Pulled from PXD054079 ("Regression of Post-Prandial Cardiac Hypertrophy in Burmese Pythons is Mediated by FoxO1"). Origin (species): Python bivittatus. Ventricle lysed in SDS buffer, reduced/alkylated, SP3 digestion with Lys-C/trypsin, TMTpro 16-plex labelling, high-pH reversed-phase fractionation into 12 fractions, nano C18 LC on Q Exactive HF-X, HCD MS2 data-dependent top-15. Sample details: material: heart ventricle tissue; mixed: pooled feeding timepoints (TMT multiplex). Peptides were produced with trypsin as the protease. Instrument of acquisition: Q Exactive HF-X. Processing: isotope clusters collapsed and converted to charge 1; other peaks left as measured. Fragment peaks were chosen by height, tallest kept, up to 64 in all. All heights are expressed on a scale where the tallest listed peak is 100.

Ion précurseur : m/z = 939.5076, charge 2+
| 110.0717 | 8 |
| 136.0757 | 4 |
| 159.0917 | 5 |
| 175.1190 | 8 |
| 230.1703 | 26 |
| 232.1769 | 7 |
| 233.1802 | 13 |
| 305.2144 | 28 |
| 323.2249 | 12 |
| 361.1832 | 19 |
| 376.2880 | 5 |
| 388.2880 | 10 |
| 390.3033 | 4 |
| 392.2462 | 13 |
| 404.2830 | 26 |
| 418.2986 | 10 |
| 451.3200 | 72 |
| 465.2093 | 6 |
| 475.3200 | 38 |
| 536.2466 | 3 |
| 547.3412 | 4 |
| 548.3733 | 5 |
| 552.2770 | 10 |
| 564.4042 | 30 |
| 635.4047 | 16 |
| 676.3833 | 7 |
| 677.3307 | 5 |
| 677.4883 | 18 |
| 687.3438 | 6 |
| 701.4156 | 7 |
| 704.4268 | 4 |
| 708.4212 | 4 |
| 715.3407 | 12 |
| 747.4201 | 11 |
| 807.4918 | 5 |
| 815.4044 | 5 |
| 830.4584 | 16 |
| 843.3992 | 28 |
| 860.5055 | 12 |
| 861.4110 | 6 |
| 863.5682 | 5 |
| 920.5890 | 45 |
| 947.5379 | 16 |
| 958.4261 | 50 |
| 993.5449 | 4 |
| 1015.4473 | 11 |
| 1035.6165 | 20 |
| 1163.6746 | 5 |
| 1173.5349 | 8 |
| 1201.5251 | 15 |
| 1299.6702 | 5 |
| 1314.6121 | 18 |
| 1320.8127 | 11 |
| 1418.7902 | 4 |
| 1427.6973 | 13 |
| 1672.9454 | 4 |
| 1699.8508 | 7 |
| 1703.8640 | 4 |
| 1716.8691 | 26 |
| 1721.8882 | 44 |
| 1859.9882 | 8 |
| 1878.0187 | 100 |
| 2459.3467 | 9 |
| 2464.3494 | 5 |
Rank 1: (+304.21)-SC(+57.02)YQDGWLIK(+304.21) (0.99)
Chemical formula: C73[13C]14H134N16[15N]4O23S; Theoretical neutral mass: 1877.0003 Da; Matched intensity: 54%; Bonds covered: 9 of 9; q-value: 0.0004; Protein match: Glycine cleavage system H protein (GCSH, A0A9F3W376); Taxon: Python bivittatus
Annotation: 136.08 -> Y immonium | 159.09 -> W immonium | 305.21 -> tag ion | 392.25 -> b1 | 451.32 -> y1 | 552.28 -> b2 | 564.40 -> y2 | 677.49 -> y3 | 687.34 -> a3 | 715.34 -> b3 | 815.40 -> a4 | 843.40 -> b4 | 863.57 -> y4 | 920.59 -> y5 | 958.43 -> b5 | 1015.45 -> b6 | 1035.62 -> y6 | 1163.67 -> y7 | 1173.53 -> a7 | 1201.53 -> b7 | 1314.61 -> b8 | 1427.70 -> b9 | 1878.02 -> precursor